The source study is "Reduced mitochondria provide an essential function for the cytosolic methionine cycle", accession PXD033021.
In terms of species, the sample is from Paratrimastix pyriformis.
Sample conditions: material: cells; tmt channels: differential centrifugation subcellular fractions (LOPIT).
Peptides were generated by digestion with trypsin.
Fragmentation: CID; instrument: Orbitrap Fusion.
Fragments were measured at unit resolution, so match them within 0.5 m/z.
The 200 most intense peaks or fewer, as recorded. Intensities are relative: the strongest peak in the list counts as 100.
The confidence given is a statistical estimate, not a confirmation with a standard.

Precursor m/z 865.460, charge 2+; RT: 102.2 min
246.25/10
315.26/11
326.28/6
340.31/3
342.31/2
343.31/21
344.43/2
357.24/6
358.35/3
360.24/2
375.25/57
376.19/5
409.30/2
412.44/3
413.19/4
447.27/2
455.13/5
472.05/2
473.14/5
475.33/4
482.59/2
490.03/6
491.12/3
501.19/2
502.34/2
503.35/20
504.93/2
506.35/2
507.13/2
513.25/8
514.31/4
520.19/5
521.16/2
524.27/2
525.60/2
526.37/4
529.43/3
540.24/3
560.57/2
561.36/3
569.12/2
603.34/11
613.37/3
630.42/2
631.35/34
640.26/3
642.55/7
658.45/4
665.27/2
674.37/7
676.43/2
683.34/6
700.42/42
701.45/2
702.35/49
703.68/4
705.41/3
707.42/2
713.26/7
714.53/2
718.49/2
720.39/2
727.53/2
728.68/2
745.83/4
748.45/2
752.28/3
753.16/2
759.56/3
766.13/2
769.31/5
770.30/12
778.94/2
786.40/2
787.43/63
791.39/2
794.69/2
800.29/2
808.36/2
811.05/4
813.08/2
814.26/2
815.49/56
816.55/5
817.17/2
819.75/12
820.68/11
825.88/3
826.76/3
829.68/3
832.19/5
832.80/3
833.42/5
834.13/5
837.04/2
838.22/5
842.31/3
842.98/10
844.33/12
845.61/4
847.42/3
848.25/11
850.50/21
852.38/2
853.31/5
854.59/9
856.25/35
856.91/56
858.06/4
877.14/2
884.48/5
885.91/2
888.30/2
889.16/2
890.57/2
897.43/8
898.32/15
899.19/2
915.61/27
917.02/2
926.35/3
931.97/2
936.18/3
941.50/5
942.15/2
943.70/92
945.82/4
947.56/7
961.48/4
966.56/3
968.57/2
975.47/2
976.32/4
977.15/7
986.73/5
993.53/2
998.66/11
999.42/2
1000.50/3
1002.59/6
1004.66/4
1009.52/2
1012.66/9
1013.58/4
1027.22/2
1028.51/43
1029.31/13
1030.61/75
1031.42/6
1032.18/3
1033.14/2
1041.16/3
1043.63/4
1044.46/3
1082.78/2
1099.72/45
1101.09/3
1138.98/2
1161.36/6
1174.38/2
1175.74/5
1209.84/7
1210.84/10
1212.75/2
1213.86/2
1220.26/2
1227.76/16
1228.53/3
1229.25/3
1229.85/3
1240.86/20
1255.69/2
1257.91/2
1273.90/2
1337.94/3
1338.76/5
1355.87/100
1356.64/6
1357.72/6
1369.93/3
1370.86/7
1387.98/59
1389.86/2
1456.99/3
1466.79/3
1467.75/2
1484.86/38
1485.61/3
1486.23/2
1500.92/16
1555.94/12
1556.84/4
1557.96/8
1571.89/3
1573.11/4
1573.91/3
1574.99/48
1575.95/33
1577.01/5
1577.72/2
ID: (tmt)-LC(cam)QALQSPLDEAR (prob. 99%)
Modified residues: a TMT 6/10/11-plex tag on the N-terminus and carbamidomethylation on C2; Elemental formula: C70[13C]4H125N20[15N]O24S; Explained intensity: 58%; Backbone bonds with an ion: 11 of 12; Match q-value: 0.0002; Protein match: Dead deah box helicase (PAPYR_3135, A0ABQ8UQE9); Protein positions: 2530-2542; Taxon: Paratrimastix pyriformis
Matched peaks:
  246.25 y2
  315.26 a1
  343.31 b1
  357.24 y3-H2O
  375.25 y3
  376.19 y3 13C
  475.33 a2
  503.35 b2
  603.34 y5 or a3
  613.37 b3-H2O
  631.35 b3
  700.42 y6
  701.45 y6 13C
  702.35 b4
  770.30 y7-NH3
  787.43 y7
  815.49 b5
  816.55 b5 13C
  856.91 parent-H2O²⁺
  897.43 y8-H2O
  915.61 y8
  943.70 b6
  1012.66 b7-H2O
  1028.51 y9
  1030.61 b7
  1031.42 b7 13C
  1099.72 y10
  1227.76 y11
  1240.86 b9
  1338.76 b10-NH3
  1355.87 b10
  1387.98 y12
  1466.79 b11-H2O
  1484.86 b11
  1555.94 b12
  1556.84 b12 13C